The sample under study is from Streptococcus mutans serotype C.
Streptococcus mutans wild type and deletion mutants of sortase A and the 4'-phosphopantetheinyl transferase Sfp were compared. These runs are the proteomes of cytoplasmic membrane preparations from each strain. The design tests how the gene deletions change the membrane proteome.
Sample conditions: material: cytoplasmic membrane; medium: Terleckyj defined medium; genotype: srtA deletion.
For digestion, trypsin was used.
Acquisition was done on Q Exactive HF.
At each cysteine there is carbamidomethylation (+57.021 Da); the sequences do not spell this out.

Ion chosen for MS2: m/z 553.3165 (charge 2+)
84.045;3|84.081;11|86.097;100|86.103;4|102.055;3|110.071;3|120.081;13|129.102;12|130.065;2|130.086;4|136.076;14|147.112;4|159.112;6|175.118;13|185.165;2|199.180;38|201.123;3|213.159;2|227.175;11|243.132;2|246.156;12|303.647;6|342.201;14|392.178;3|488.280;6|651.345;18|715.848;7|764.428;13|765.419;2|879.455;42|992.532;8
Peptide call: LLDLYLEAR
Probability correct: 99%
Modifications: none | Formula: C51H84N12O15 | Precursor mass error: +0.5 ppm | Backbone bonds with an ion: 7 of 8 | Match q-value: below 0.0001 | Measured neutral mass: 1104.618 Da
Annotation: [(86.097, "imm L/I"), (879.455, "y7"), (199.180, "a2"), (651.345, "y5"), (342.201, "b3"), (136.076, "imm Y"), (764.428, "y6"), (175.118, "y1"), (246.156, "y2"), (227.175, "b2"), (992.532, "y8"), (488.280, "y4"), (102.055, "imm E"), (84.045, "imm E-H2O"), (392.178, "internal DLY"), (243.132, "internal LE")]